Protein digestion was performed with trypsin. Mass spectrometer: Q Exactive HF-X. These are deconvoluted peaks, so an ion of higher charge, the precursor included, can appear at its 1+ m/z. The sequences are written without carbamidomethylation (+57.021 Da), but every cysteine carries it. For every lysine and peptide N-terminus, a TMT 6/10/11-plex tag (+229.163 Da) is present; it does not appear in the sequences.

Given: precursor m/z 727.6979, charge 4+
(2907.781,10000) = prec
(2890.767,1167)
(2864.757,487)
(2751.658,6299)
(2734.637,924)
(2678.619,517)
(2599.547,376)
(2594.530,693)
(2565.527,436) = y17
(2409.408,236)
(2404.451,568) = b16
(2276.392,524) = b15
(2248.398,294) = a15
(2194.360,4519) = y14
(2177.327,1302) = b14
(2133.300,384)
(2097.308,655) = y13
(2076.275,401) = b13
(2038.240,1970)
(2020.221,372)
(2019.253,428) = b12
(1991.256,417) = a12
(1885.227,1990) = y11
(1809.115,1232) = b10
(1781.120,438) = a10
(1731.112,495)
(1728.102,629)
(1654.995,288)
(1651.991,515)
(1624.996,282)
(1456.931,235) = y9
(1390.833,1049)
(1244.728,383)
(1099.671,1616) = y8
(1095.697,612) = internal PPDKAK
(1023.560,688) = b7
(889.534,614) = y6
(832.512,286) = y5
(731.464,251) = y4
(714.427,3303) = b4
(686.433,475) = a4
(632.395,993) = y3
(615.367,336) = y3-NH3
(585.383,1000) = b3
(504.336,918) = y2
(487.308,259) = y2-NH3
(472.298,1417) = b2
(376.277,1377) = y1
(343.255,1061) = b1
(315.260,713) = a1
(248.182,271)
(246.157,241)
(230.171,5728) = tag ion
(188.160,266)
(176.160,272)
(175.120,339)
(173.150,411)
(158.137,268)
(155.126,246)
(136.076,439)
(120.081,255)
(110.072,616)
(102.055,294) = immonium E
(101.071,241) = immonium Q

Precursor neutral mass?
It is 2906.762 Da, since (m/z − 1.00728) × 4 gives that value.

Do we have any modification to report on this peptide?
Negative.

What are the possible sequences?
IELEPPDKAKPLGTVQQK, 0.99

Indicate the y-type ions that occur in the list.
y1, y2, y3, y4, y5, y6, y8, y9, y11, y13, y14 and y17.